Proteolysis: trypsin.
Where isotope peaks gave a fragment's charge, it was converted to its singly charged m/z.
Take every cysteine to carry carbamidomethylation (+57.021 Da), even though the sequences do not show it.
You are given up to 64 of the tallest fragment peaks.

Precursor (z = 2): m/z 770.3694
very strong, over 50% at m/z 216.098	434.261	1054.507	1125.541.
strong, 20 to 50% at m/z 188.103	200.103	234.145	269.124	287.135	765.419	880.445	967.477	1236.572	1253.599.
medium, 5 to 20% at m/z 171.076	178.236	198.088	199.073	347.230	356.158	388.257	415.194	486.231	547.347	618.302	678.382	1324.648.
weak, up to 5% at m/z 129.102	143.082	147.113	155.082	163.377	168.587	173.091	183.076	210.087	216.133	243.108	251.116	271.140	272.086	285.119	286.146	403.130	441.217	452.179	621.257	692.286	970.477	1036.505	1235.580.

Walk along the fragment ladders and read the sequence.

Precursor (2+) at m/z 770.3694: neutral mass 1538.724 Da.

For the y series, read from the C-terminus and start from water plus a proton (19.018):
y1 147.113: +128.095 = K
y2 234.145: +87.032 = S
y3 347.230: +113.085 = L/I
y4 434.261: +87.031 = S
y5 547.347: +113.086 = L/I
y6 678.382: +131.035 = M
y7 765.419: +87.037 = S
y8 880.445: +115.026 = possibly D
y9 967.477: +87.032 = S
y10 1054.507: +87.030 = S
y11 1125.541: +71.034 = A
y12 1253.599: +128.058 = Q
y13 1324.648: +71.049 = A
Between the last y ion and the whole peptide (MH+): 215.08 = a gap (could be N + T, or Q + S, in either order)

b ladder from the N-terminus, baseline proton = 1.007:
b2 216.098: +215.091 = a gap (could be N + T, or Q + S, in either order)
b3 287.135: +71.037 = A
b4 415.194: +128.059 = Q
b5 486.231: +71.037 = A

Together the steps give <215.091>AQASS<115.026>SMLSLSK, with each open stretch written as its mass. Each L may be isoleucine.

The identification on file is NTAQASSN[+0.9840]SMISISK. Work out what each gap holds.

215.091: NT, 215.091 by calculation
115.026: N[+0.9840], 115.027 by calculation
Its calculated mass is 1538.725 Da, and the precursor gives 1538.724.

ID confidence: 99%
Explained peaks:
129.102  y1-H2O+
147.113  y1+
155.082  internal-TA-H2O
173.091  internal-TA
188.103  a2+
198.088  b2-H2O+
199.073  b2-NH3+
200.103  internal-AQ
216.098  b2+
216.133  y2-H2O+
234.145  y2+
269.124  b3-H2O+
271.140  internal-AQA
287.135  b3+
347.230  y3+
415.194  b4+
434.261  y4+
486.231  b5+
547.347  y5+
618.302  y12-H2O++
678.382  y6+
765.419  y7+
880.445  y8+
967.477  y9+
1036.505  y10-H2O+
1054.507  y10+
1125.541  y11+
1236.572  y12-NH3+
1253.599  y12+
1324.648  y13+